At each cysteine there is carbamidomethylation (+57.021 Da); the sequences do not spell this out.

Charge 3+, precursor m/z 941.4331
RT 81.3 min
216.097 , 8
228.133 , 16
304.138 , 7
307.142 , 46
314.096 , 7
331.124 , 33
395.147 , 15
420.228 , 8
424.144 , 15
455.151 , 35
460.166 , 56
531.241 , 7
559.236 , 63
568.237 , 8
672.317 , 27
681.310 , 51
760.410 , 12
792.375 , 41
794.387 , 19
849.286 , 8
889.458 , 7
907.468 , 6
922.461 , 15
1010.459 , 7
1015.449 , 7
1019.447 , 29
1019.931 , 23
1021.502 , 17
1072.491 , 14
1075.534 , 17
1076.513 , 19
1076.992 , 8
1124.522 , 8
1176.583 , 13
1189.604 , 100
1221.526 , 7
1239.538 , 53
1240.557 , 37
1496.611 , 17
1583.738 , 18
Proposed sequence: (+42.01)-SSQDVLIHSDDPCHPANLICTLCK - 0.99
Modifications: acetylation on the N-terminus
Chemical formula: C117H188N34O41S3
Error: -2.1 ppm
Matched intensity: 80%
Bond coverage: 15 of 23
Organism: Saccharomyces cerevisiae
Observed mass: 2821.277 Da
Peak annotations:
216.097 , 8 internal SQ
228.133 , 16 internal NL
304.138 , 7 unassigned
307.142 , 46 y2
314.096 , 7 unassigned
331.124 , 33 internal SQD
395.147 , 15 internal PCH
420.228 , 8 y3
424.144 , 15 unassigned
455.151 , 35 internal HSDD
460.166 , 56 b4
531.241 , 7 a5
559.236 , 63 b5
568.237 , 8 unassigned
672.317 , 27 b6
681.310 , 51 y5
760.410 , 12 unassigned
792.375 , 41 y13(2+)
794.387 , 19 y6
849.286 , 8 unassigned
889.458 , 7 y7-H2O
907.468 , 6 y7
922.461 , 15 b8
1010.459 , 7 y17-H2O(2+)
1015.449 , 7 unassigned
1019.447 , 29 y17(2+)
1019.931 , 23 unassigned
1021.502 , 17 y8
1072.491 , 14 unassigned
1075.534 , 17 y9-NH3
1076.513 , 19 unassigned
1076.992 , 8 unassigned
1124.522 , 8 b10
1176.583 , 13 unassigned
1189.604 , 100 y10
1221.526 , 7 b11-H2O
1239.538 , 53 b11
1240.557 , 37 unassigned
1496.611 , 17 b13
1583.738 , 18 y13

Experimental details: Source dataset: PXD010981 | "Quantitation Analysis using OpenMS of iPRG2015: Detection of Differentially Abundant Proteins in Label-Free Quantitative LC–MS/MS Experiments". Sample from Saccharomyces cerevisiae. Benchmark study testing how statistical analysis affects the detection of differentially abundant proteins in label-free LC-MS/MS. Four samples with a constant yeast tryptic digest background were spiked with six proteins at different known amounts, and each sample was analysed in three acquisitions. This project holds the OpenMS analysis exported to mzTab. Recorded for this sample: strain: S288c (ATCC 204508); material: tryptic digest of whole cells with spiked-in protein digests; spike-in mixture: sample 1. Proteolytic enzyme: trypsin. Fragmentation: HCD; instrument: Q Exactive.